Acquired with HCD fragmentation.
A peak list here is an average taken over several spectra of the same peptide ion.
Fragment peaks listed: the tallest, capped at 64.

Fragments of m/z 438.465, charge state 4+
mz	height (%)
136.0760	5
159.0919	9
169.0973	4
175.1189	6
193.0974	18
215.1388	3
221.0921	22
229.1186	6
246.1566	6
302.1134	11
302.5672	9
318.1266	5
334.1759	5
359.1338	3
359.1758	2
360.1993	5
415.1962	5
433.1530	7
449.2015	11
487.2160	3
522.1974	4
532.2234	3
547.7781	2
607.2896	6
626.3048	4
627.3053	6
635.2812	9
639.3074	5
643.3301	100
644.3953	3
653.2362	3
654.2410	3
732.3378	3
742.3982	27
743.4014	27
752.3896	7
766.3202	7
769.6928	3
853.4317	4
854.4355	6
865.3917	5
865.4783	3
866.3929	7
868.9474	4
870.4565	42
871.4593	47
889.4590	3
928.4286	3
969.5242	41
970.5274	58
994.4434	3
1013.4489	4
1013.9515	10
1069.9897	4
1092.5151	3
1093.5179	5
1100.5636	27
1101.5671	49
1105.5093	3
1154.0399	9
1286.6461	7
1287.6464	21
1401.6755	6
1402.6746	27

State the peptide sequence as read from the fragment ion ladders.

The precursor appears at m/z 438.465 with charge 4+; its neutral mass is 1749.831 Da.

Stepping through the y ions from the C-terminus, beginning from water plus a proton (19.018):
y1 175.1189: +156.1011 = R
y2 246.1566: +71.0377 = A
y3 360.1993: +114.0427 = N
y5 643.3301: +283.1308 = tentatively P + W, order unknown
y6 742.3982: +99.0681 = V
y7 870.4565: +128.0583 = Q
y8 969.5242: +99.0677 = V
Step from the last y ion to MH+: 781.31 = residues not identified by this step

For the b series, read from the N-terminus and start from a proton (1.007):
b2 221.0921: +220.0848 = tentatively G + Y, order unknown
b3 334.1759: +113.0838 = L/I
b4 449.2015: +115.0256 = D
b5 635.2812: +186.0797 = W

From b 635.2812, y 969.5242 and the neutral mass: 147.04 = M(+15.99)

Putting the steps together: (220.0848 Da)LDWM(+15.99)VQV(283.1308 Da)NAR. This is not a full sequence. L stands for leucine or isoleucine, which have the same mass.

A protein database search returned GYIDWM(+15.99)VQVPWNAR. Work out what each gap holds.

The gap of 220.0848 is GY, calculated 220.085.
The gap of 283.1308 is PW, calculated 283.132.
The whole peptide comes to 1749.830 Da, against 1749.831 measured.

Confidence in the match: good, 95%
Could also be: GYIDW(+15.99)MVQVPWNAR - speculative, 5%
Labelled peaks (best match): 175.1189 y1 +R; 246.1566 y2 +A; 360.1993 y3 +N; 643.3301 y5 +PW; 742.3982 y6 +V; 870.4565 y7 +Q; 969.5242 y8 +V; 221.0921 b2 +GY; 334.1759 b3 +I; 449.2015 b4 +D; 635.2812 b5 +W; 626.3048 y5-NH3; 853.4317 y7-NH3; 193.0974 a2; 607.2896 a5; 229.1186 internal ID; 302.1134 internal DW; 415.1962 internal IDW; 136.0760 immonium Y; 159.0919 immonium W